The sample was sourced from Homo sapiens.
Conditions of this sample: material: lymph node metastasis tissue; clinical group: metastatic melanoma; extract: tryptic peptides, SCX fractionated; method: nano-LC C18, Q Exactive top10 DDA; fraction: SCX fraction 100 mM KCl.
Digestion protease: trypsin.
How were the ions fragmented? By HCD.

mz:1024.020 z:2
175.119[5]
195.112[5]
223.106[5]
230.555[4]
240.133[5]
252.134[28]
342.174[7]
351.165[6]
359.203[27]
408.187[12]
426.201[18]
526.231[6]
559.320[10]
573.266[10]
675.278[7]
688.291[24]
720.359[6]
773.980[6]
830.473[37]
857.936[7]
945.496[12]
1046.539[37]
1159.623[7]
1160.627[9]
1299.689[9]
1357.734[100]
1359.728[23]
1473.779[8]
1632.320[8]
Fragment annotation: 175.119 is y1+; 342.174 is y3-NH3+; 359.203 is y3+; 559.320 is y5+; 830.473 is y8+; 945.496 is y9+; 1046.539 is y10+; 1159.623 is y11+; 1160.627 is y11+ isotope; 1357.734 is y13+
Peptide: (+42.01)-QKEFDPTITDASLSLPSR
ID confidence: strong
Mods: acetylation on the N-terminus
Formula: C89H143N23O32
Share of listed intensity explained: 56%
Cleavages seen: 8 of 17
Protein: Caldesmon (CALD1, Q05682)
Protein positions: 118-135
Measured neutral mass: 2046.025 Da
Residues whose order the peaks leave open: Q1-D5, P6-T7, A11-L13, S14-L15, P16-S17